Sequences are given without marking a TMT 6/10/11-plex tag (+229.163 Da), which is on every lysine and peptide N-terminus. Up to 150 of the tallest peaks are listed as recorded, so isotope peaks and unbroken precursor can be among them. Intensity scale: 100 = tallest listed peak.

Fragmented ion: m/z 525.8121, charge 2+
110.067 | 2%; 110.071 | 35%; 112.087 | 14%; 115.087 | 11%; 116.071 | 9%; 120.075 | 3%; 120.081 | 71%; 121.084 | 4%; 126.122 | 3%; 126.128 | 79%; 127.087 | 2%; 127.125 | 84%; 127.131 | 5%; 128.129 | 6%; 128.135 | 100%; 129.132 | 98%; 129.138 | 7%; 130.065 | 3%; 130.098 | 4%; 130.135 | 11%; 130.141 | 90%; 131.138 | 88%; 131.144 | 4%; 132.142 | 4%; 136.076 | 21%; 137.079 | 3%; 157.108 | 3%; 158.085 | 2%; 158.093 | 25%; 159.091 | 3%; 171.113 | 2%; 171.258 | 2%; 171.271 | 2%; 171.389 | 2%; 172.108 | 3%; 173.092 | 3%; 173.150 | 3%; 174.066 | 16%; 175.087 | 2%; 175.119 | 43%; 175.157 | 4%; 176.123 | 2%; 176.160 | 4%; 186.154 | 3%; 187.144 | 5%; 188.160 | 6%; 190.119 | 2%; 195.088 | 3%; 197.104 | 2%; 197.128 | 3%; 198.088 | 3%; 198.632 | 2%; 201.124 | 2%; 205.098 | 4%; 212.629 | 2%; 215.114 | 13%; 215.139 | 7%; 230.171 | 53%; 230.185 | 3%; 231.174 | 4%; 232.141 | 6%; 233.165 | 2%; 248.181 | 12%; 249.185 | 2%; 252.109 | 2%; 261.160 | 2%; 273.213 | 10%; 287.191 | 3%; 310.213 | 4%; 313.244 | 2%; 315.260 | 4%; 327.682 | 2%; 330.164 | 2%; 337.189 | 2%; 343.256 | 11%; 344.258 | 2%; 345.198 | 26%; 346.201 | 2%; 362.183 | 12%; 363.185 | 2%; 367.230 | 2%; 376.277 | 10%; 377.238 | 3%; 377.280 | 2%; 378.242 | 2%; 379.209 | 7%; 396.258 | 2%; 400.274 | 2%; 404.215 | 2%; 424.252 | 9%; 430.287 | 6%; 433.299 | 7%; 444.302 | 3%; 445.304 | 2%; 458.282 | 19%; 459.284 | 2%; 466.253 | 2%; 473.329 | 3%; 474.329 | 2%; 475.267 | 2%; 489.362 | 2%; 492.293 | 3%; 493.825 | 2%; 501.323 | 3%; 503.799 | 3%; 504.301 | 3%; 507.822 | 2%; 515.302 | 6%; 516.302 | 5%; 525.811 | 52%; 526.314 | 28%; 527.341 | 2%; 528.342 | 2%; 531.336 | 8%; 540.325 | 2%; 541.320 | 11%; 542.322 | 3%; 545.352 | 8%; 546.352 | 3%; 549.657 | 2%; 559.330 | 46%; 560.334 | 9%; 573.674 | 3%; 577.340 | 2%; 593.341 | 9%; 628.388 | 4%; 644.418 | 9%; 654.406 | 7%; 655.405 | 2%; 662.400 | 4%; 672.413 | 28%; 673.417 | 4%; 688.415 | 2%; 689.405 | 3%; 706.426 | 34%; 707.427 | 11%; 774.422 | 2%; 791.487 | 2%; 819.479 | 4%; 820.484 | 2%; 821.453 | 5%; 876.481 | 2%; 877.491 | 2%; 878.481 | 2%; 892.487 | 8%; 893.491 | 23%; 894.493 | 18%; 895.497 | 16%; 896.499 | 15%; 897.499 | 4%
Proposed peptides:
* DLTLFGR (secure, 99%)
PTMs: only the fixed ones; Elemental formula: C45[13C]4H80N11[15N]O13; Calculated mass: 1049.6072 Da; Precursor mass error: +2.3 ppm; Explained intensity: 73%
Interpreted peaks: 128.14 reporter | 129.13 reporter | 130.14 reporter | 131.14 reporter | 127.13 reporter | 126.13 reporter | 120.08 immonium F | 230.17 cleaved tag | 525.81 precursor 2+ | 559.33 b3 | 175.12 y1 | 706.43 y6 | 526.31 precursor 2+ isotope | 672.41 b4 | 345.20 b1 | 158.09 y1-NH3 | 458.28 b2 | 112.09 immonium R-NH3 | 215.11 y2-NH3 | 362.18 y3-NH3 | 707.43 y6 isotope | 541.32 b3-H2O | 130.14 reporter | 593.34 y5 | 560.33 b3 isotope | 644.42 a4 | 531.34 a3 | 215.14 internal LT | 129.14 reporter | 654.41 b4-H2O | 379.21 y3 | 128.13 reporter | 232.14 y2 | 430.29 a2 | 127.13 reporter | 187.14 internal LT-CO | 231.17 cleaved tag isotope | 673.42 b4 isotope | 132.14 reporter isotope | 121.08 immonium F isotope | 819.48 b5 | 131.14 reporter | 205.10 internal FG | 197.13 internal LT-H2O | 157.11 y1-H2O | 689.41 y6-NH3 | 542.32 b3-H2O isotope | 492.29 y4 | 126.12 reporter | 176.12 y1 isotope | 688.42 y6-H2O | 475.27 y4-NH3 | 791.49 a5 | 261.16 internal LF | 820.48 b5 isotope | 233.17 internal LF-CO | 346.20 b1 isotope | 655.41 b4-H2O isotope | 363.19 y3-NH3 isotope | 459.28 b2 isotope

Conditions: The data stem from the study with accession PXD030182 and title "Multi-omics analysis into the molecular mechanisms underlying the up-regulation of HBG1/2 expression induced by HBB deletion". Organism of origin: Homo sapiens. Recorded for this sample: strain: HUDEP2; material: cells; mixed conditions: wild type and HBB knockout. The peptides result from digestion with trypsin. Instrument and fragmentation method: LTQ Orbitrap, HCD.